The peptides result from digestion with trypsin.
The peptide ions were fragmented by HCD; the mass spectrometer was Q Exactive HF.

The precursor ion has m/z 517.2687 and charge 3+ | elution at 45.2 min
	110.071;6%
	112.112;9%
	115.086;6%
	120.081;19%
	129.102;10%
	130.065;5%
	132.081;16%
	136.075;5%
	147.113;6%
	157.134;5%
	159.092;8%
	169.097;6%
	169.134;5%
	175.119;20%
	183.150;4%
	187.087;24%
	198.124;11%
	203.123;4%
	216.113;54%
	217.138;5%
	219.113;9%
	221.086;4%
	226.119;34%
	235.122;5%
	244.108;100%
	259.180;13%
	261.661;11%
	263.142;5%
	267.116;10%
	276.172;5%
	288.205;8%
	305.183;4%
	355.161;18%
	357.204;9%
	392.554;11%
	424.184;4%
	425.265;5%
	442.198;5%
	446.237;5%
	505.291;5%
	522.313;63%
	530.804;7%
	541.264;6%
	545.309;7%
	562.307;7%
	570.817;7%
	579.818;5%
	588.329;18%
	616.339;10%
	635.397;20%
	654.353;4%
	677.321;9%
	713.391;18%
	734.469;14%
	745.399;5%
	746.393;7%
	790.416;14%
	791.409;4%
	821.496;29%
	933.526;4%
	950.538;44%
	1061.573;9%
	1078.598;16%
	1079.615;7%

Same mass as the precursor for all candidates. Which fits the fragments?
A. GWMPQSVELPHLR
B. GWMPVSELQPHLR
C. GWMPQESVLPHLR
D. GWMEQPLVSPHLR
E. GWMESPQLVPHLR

The answer is C.

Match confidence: 0.99
Fragment matches:
- 244.108: b2+
- 522.313: y4+
- 216.113: a2+
- 950.538: y8+
- 226.119: int PQ
- 821.496: y7+
- 635.397: y5+
- 175.119: y1+
- 588.329: y10++
- 355.161: int PQE
- 1078.598: y9+
- 734.469: y6+
- 198.124: int PQ-CO
- 261.661: y4++
- 392.554: y10+++
- 1061.573: y9-NH3+
- 288.205: y2+
- 159.092: immonium W
- 530.804: y9-H2O++
- 110.071: immonium H
- 541.264: int PQESV
- 425.265: y3+
- 505.291: y4-NH3+
- 579.818: y10-NH3++
- 933.526: y8-NH3+